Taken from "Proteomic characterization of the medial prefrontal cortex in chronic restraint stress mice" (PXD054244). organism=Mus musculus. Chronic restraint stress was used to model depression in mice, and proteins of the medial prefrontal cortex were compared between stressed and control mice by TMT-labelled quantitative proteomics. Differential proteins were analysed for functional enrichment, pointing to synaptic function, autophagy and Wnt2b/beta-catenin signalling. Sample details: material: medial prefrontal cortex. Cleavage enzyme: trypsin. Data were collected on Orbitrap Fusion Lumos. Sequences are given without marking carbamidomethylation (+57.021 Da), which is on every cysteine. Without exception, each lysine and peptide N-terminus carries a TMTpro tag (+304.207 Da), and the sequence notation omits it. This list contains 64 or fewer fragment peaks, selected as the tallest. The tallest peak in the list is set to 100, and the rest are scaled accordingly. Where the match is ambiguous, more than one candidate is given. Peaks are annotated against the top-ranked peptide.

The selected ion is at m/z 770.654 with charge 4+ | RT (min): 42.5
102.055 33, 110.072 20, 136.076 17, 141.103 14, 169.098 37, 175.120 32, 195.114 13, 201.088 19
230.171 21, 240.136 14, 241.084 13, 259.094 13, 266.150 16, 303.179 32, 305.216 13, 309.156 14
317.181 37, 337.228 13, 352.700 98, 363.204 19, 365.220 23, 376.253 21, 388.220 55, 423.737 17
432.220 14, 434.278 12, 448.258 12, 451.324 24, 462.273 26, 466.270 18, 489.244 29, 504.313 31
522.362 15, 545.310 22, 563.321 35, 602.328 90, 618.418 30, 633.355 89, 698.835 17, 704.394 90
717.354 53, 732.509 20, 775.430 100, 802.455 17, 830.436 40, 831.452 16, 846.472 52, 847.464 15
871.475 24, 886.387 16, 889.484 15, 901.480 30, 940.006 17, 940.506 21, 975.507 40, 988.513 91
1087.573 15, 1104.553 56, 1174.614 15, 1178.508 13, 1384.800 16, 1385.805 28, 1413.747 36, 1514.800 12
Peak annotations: 102.06: imm(E) | 141.10: int. PA-CO | 169.10: int. PA | 175.12: y1 | 195.11: int. PP | 201.09: int. EA | 240.14: int. PAA | 241.08: int. EE-H2O | 259.09: int. EE | 266.15: int. PPA | 303.18: y2 | 305.22: cleaved tag | 363.20: int. PPPA | 365.22: int. PPAV | 376.25: b1 | 432.22: y3 | 462.27: int. PPPAV | 466.27: int. PPAVT | 489.24: y4 | 504.31: b2 | 563.32: int. PPPAVT | 602.33: y5 | 633.36: b3 | 704.39: b4 | 717.35: y6 | 775.43: b5 | 830.44: y7 | 846.47: b6 | 901.48: y8 | 940.01: y19^2 | 940.51: y19^2 13C | 975.51: b7 | 988.51: y9 | 1087.57: y10 | 1104.55: b8 | 1174.61: y11 | 1413.75: y14 | 1514.80: y15
ID: AQEAAAEEPPPAVTPAASVSALDLGEQR
P(correct): 99%
Explained intensity: 68%
Bonds covered: 22 of 27
From protein: Centromere protein V (Cenpv, Q9CXS4)
Species: Mus musculus
Neutral mass: 3078.587 Da